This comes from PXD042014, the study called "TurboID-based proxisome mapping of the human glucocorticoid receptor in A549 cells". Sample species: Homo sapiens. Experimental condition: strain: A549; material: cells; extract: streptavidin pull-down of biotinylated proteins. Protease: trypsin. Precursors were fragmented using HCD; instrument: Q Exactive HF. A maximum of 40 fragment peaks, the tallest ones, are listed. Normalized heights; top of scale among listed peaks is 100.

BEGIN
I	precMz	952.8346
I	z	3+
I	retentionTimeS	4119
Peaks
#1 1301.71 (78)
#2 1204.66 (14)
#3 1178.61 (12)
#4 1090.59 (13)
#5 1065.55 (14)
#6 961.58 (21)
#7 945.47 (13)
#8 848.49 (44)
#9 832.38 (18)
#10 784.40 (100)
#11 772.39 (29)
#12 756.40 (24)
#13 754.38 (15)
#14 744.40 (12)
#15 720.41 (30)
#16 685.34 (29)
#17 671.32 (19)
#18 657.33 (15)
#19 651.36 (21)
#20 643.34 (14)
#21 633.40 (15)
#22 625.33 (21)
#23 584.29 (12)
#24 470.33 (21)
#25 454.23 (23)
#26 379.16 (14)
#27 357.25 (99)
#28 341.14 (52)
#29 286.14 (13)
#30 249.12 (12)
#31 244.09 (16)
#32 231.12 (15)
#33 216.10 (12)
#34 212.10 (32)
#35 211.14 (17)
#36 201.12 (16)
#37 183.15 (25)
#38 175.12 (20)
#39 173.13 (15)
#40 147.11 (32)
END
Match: ISSLM[Oxidation]HVPPSLFTEPNEISQYLPIK (confident, 99%)
Intensity explained: 79%
Protein match: TIP41-like protein (TIPRL, O75663)
Residues: 221-245
Species: Homo sapiens
Residues whose order the peaks leave open: I1-S2, S3-H6, P8-S10, F12-E14, N16-E17, S19-Q20, P23-I24
Fragment matches:
y1 147.11
y3 357.25
y4 470.33
y5 633.40
y7 848.49
y8 961.58
y10 1204.66
y11 1301.71
y11++ 651.36
b2 201.12
b6 685.34
b7 784.40
b10 1065.55
b11 1178.61
b7-CH4SO 720.41
a2 173.13
a7 756.40
internal LP-CO 183.15
internal LP 211.14
internal PN 212.10
internal SQ 216.10
internal NE 244.09
internal FT 249.12
internal EPN 341.14
internal SQY 379.16
internal PNEI 454.23
internal PPSLFT 643.34